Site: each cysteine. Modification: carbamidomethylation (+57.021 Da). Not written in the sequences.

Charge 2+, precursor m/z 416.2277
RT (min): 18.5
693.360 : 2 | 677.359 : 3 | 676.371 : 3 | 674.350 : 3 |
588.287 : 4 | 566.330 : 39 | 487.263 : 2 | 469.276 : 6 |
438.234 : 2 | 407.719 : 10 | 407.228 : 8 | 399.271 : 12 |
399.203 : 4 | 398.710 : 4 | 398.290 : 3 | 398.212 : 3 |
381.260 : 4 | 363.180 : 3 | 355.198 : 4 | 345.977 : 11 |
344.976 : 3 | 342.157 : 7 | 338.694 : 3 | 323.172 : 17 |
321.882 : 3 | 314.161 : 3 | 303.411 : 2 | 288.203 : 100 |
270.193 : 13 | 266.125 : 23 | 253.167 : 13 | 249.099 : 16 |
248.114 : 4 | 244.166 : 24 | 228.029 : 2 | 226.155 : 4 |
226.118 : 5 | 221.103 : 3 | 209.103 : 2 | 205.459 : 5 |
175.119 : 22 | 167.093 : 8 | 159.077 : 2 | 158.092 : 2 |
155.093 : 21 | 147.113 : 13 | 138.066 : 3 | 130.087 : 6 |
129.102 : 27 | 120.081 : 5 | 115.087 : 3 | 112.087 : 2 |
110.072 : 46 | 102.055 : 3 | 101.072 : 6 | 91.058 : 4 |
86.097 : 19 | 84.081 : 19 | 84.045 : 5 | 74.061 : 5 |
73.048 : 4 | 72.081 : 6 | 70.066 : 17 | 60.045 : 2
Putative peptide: HQPPQPK
Match probability: 98%
Mods: none
Formula: C37H58N12O10
Calculated mass: 830.4399 Da
Precursor mass error: +1.2 ppm
Stretches of unproven order: H1-Q2, P4-Q5
Fragment annotation:
  70.07 P immonium
  84.05 Q-NH3 immonium
  84.08 K-NH3 immonium
  101.07 Q immonium
  110.07 H immonium
  129.10 y1-H2O
  130.09 y1-NH3
  147.11 y1
  226.16 y2-H2O
  244.17 y2
  248.11 b2-H2O
  249.10 b2-NH3
  266.13 b2
  323.17 int QPP
  355.20 y3-NH3
  363.18 b3
  407.72 parent-NH3²⁺
  469.28 y4
  566.33 y5
  588.29 b5
  677.36 y6-NH3

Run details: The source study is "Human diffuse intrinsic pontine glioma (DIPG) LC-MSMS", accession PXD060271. Sample organism: Homo sapiens. Digestion: trypsin. Fragmentation by HCD; spectra measured on Q Exactive HF.